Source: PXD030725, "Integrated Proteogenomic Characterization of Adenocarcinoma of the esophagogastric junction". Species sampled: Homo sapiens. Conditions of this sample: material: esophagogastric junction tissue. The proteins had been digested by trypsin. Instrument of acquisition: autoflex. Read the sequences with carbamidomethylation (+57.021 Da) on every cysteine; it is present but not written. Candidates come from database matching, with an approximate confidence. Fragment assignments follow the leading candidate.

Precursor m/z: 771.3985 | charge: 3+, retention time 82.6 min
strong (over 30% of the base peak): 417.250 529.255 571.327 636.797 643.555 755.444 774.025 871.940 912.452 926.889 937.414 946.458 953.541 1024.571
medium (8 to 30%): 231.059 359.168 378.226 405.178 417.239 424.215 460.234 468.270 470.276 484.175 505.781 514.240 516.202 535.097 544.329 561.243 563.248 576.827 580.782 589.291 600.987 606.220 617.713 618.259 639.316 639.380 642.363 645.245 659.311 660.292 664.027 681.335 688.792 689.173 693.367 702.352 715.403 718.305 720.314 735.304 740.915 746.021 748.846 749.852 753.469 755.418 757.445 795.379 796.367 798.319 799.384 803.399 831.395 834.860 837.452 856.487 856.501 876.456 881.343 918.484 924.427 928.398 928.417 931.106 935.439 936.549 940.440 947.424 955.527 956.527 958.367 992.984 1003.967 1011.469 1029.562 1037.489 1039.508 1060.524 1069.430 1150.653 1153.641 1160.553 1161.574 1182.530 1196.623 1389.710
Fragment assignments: 417.250 is y3 | 755.444 is y6 | 378.226 is y6^2 | 856.487 is y7 | 953.541 is y8 | 1024.571 is y9 | 576.827 is y10^2 | 571.327 is b5 | 702.352 is b6 | 831.395 is b7 | 1160.553 is b10 | 468.270 is y8-18^2 | 928.417 is b8-18
Proposed peptide: GLTWLMEDTLQAPTPLQIER (90%)
PTMs: none
Formula: C103H166N26O32S
Calculated mass: 2311.1882 Da
Bond coverage: 9 of 19
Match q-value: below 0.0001
Protein match: 1-phosphatidylinositol 4,5-bisphosphate phosphodiesterase gamma-1 (PLCG1, P19174)
Protein positions: 136-155
Taxon: Homo sapiens
Precursor neutral mass: 2311.174 Da